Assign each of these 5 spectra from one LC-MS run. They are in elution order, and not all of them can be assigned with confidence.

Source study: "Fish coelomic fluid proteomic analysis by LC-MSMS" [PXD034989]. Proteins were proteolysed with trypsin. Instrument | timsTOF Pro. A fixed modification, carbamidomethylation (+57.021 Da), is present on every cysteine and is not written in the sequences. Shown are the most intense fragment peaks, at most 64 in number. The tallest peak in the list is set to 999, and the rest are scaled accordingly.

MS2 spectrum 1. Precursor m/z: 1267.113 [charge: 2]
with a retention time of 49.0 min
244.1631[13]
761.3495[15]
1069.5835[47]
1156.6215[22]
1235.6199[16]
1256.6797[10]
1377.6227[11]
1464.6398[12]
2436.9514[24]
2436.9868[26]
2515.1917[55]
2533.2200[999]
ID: AVSQM(+15.99)VEQM(+15.99)NQVSPQGTEVTLPK (confidence 60%)
Peak labels: 244.1631 -> y2 | 1069.5835 -> y10 | 1156.6215 -> y11 | 761.3495 -> b7 | 1377.6227 -> b12 | 1464.6398 -> b13 | 2533.2200 -> precursor

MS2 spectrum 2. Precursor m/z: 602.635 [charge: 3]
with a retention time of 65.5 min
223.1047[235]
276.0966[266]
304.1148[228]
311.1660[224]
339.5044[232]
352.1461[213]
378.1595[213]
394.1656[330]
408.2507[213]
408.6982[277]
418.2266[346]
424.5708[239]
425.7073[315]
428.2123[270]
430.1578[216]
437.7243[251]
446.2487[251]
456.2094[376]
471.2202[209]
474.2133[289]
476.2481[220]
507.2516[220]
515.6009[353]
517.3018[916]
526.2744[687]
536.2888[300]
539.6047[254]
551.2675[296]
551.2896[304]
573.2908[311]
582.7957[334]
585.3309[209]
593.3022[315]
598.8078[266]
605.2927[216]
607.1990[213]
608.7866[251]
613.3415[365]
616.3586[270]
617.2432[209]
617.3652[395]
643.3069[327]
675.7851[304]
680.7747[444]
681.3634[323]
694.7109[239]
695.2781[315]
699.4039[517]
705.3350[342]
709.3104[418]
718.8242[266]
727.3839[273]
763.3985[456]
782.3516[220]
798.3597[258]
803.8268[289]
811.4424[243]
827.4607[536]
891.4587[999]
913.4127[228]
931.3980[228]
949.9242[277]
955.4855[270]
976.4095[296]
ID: LGSSEVDQVQM(+15.99)VVDGVK (confidence 90%)
Calculated mass: 1804.8877 Da
Backbone bonds with an ion: 7 of 16
Order taken from the database: L1-E5, D7-V9, D14-K17
Peak labels: 418.2266 -> y4 | 517.3018 -> y5 | 616.3586 -> y6 | 763.3985 -> y7 | 891.4587 -> y8 | 474.2133 -> b5 | 573.2908 -> b6 | 699.4039 -> y7-CH4SO | 827.4607 -> y8-CH4SO | 437.7243 -> y8-NH3^2 | 551.2896 -> y10-NH3^2 | 608.7866 -> y11-NH3^2 | 456.2094 -> b5-H2O | 798.3597 -> b8-H2O | 304.1148 -> SSE internal | 471.2202 -> DQVQ internal

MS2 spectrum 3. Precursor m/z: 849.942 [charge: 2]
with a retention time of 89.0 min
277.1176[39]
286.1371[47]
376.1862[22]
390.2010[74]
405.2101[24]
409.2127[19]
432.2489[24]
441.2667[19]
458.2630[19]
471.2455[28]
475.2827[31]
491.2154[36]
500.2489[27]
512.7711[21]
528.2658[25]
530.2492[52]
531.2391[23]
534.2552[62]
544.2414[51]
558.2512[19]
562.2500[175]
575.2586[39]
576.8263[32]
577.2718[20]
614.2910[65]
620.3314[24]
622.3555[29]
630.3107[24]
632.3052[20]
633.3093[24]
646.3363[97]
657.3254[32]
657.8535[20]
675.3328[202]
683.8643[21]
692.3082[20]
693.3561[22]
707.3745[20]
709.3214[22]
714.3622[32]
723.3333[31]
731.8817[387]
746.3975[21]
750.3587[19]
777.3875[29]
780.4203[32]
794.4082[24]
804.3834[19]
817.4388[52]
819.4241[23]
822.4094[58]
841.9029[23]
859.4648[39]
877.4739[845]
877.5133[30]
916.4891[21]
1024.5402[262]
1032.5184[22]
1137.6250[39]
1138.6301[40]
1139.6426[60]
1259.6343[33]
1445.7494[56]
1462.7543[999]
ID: ADVFELFPGTFQTVK (confidence 99%)
Calculated mass: 1697.8665 Da
Backbone bonds with an ion: 7 of 14
Order taken from the database: A1-V3, F4-E5, G9-T10, Q12-K15
Peak labels: 475.2827 -> y4 | 622.3555 -> y5 | 780.4203 -> y7 | 877.4739 -> y8 | 1024.5402 -> y9 | 512.7711 -> y9^2 | 1137.6250 -> y10 | 707.3745 -> y12^2 | 286.1371 -> b3 | 562.2500 -> b5 | 675.3328 -> b6 | 822.4094 -> b7 | 458.2630 -> y4-NH3 | 859.4648 -> y8-H2O | 544.2414 -> b5-H2O | 657.3254 -> b6-H2O | 804.3834 -> b7-H2O | 534.2552 -> a5 | 794.4082 -> a7 | 277.1176 -> FE internal | 376.1862 -> VFE internal | 390.2010 -> FEL internal | 632.3052 -> PGTFQT internal | 1138.6301 -> y10+i

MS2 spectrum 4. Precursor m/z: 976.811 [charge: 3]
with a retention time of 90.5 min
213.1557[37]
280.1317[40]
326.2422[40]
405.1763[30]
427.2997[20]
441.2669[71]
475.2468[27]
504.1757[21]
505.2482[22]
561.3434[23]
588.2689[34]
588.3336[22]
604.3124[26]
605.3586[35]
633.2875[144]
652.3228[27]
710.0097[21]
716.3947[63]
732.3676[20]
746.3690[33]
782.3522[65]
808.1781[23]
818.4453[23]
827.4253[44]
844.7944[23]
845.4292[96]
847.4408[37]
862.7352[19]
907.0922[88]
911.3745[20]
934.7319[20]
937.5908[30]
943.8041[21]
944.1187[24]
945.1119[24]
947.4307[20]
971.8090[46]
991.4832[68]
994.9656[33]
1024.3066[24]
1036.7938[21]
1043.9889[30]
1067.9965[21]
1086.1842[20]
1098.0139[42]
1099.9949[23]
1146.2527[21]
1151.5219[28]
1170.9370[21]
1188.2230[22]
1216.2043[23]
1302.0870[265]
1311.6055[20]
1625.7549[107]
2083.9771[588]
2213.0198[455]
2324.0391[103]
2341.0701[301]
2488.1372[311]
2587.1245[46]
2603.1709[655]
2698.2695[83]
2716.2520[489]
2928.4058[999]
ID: VLLDFQEPFDVEGHPDVPCPYDVLK (confidence 90%)
Calculated mass: 2927.4051 Da
Backbone bonds with an ion: 9 of 24
Order taken from the database: V1-L2, P8-V11, E12-V17, P18-C19, P20-K25
Peak labels: 991.4832 -> y8 | 1625.7549 -> y14 | 2083.9771 -> y18 | 2213.0198 -> y19 | 2341.0701 -> y20 | 2488.1372 -> y21 | 2603.1709 -> y22 | 1302.0870 -> y22^2 | 2716.2520 -> y23 | 213.1557 -> b2 | 326.2422 -> b3 | 441.2669 -> b4 | 588.3336 -> b5 | 716.3947 -> b6 | 845.4292 -> b7 | 1098.0139 -> b19^2 | 2324.0391 -> y20-NH3 | 2698.2695 -> y23-H2O | 827.4253 -> b7-H2O | 2928.4058 -> precursor | 405.1763 -> FQE internal

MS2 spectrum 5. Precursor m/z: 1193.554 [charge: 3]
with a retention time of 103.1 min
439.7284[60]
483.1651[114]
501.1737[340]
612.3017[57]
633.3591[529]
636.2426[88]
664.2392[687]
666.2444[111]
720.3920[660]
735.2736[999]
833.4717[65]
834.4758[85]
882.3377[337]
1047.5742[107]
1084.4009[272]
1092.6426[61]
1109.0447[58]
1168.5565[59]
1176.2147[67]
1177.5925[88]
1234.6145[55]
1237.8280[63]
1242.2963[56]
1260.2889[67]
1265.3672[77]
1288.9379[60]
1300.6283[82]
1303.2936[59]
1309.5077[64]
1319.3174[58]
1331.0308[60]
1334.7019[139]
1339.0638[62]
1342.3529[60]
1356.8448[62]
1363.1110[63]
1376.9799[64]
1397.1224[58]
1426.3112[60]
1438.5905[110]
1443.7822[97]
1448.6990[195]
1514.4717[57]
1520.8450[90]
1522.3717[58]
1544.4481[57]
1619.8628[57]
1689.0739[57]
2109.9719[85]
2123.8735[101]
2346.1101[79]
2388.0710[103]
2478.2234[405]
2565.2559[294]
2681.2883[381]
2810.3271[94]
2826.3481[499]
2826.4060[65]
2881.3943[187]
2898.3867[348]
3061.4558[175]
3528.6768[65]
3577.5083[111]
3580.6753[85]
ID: CQTQYAFDSPSAVADAMGGSLSGVMDVLSPEFIK (confidence 90%)
Calculated mass: 3577.6415 Da
Backbone bonds with an ion: 9 of 33
Order taken from the database: C1-Q4, A6-D8, P10-S22, G23-M25, D26-V27, P30-K34
Peak labels: 633.3591 -> y5 | 720.3920 -> y6 | 833.4717 -> y7 | 1047.5742 -> y9 | 1334.7019 -> y12 | 2478.2234 -> y25 | 2565.2559 -> y26 | 2898.3867 -> y29 | 3061.4558 -> y30 | 2810.3271 -> y28-NH3 | 501.1737 -> b4-NH3 | 664.2392 -> b5-NH3 | 735.2736 -> b6-NH3 | 882.3377 -> b7-NH3 | 1084.4009 -> b9-NH3 | 1438.5905 -> b13-NH3